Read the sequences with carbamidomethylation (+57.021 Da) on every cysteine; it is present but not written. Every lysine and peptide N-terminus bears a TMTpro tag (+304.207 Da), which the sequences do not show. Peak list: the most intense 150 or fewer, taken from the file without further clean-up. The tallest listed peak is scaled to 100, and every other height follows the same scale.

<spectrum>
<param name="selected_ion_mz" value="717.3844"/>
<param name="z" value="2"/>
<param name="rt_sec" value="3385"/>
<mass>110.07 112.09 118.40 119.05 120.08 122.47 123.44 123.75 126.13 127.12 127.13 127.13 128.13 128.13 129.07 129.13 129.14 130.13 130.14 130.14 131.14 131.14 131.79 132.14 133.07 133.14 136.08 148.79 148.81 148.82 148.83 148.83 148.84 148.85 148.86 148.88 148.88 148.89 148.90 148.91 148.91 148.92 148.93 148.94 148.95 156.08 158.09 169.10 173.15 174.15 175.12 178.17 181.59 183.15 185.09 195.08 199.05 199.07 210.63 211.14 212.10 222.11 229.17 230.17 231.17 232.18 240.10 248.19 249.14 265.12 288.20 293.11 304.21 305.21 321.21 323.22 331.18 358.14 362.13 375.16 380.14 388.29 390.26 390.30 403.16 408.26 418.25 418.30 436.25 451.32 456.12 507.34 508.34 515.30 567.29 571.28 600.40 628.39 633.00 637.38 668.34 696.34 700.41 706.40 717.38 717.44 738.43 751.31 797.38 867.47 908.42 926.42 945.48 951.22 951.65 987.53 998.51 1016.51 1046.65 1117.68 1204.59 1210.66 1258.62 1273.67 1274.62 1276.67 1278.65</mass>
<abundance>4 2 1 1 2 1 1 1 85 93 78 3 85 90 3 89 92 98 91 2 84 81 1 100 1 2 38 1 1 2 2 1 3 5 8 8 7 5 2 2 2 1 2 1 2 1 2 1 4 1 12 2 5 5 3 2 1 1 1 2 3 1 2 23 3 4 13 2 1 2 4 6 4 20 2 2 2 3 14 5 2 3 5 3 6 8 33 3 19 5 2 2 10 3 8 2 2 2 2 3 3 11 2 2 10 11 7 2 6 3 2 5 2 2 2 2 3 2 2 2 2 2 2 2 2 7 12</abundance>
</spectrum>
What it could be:
  MMETEGK [99%]
Mods: only the fixed ones | Bonds covered: 6 of 6 | Organism: Mus musculus | Neutral mass: 1432.754 Da
Fragment assignments: 126.13 is tag reporter | 127.12 is tag reporter | 127.13 is tag reporter | 127.13 is tag reporter | 128.13 is tag reporter | 128.13 is tag reporter | 129.13 is tag reporter | 129.14 is tag reporter | 130.13 is tag reporter | 130.14 is tag reporter | 130.14 is tag reporter | 131.14 is tag reporter | 131.14 is tag reporter | 132.14 is tag reporter | 133.14 is tag reporter | 305.21 is tag ion | 408.26 is a1 | 436.25 is b1 | 451.32 is y1 | 508.34 is y2 | 567.29 is b2 | 637.38 is y3 | 668.34 is a3 | 696.34 is b3 | 738.43 is y4 | 797.38 is b4 | 867.47 is y5 | 908.42 is b5-H2O | 926.42 is b5 | 998.51 is y6

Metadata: The sample was sourced from Mus musculus. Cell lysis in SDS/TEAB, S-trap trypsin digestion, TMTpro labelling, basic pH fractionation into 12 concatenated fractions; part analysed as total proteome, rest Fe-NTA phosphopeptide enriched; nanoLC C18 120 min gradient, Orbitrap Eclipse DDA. The peptides result from digestion with trypsin.